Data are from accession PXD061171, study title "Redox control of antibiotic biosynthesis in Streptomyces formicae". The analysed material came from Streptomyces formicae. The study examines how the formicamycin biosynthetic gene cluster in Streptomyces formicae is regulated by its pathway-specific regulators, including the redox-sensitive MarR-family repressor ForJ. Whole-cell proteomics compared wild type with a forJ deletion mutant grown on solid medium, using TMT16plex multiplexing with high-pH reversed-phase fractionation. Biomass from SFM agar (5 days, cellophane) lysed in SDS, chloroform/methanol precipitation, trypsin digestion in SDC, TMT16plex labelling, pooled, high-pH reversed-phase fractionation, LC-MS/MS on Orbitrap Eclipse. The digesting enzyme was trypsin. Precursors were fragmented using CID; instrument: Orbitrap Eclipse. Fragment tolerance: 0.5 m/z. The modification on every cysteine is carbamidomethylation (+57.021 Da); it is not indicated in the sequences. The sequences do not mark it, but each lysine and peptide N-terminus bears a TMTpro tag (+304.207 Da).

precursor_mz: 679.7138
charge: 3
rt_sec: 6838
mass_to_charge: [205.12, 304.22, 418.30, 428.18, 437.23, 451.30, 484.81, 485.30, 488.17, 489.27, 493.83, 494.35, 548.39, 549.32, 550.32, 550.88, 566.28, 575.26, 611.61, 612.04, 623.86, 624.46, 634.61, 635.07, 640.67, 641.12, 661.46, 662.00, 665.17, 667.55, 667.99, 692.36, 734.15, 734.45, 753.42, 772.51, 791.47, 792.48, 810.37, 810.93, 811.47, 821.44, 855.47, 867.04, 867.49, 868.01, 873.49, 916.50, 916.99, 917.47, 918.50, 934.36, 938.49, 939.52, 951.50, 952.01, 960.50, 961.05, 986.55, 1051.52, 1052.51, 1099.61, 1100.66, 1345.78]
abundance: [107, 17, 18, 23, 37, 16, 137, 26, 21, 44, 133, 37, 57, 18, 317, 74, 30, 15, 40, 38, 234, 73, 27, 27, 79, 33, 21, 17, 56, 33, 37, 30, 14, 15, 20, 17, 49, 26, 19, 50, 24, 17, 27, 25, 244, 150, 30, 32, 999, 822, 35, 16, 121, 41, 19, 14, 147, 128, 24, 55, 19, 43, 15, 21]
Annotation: 916.99 -> b14(2+), 550.32 -> b8(2+), 867.49 -> b13(2+), 623.86 -> b9(2+), 960.50 -> b15(2+), 493.83 -> b7(2+), 938.49 -> y8, 205.12 -> y2, 1051.52 -> y9, 810.93 -> b12(2+), 791.47 -> y7, 489.27 -> b2, 1099.61 -> b8, 939.52 -> y8 M+1, 873.49 -> b6, 692.36 -> y6, 855.47 -> b6-H2O, 792.48 -> y7 M+1, 986.55 -> b7, 1345.78 -> b10, 1052.51 -> y9 M+1, 418.30 -> b1, 304.22 -> y3, 1100.66 -> b8 M+1
Proposed peptide: IAPGETLIFVCDLVSV
Est. probability: 0.90
Next best: none found
Modified residues: only the fixed ones | Calculated monoisotopic mass: 2036.1189 Da | Protein match: Peptidyl-prolyl cis-trans isomerase (KY5_1440c, A0A291Q4K1) | Residues: 109-124 | Protein's organism: Streptomyces formicae | Residues the ladder does not order: P3-T6, C11-D12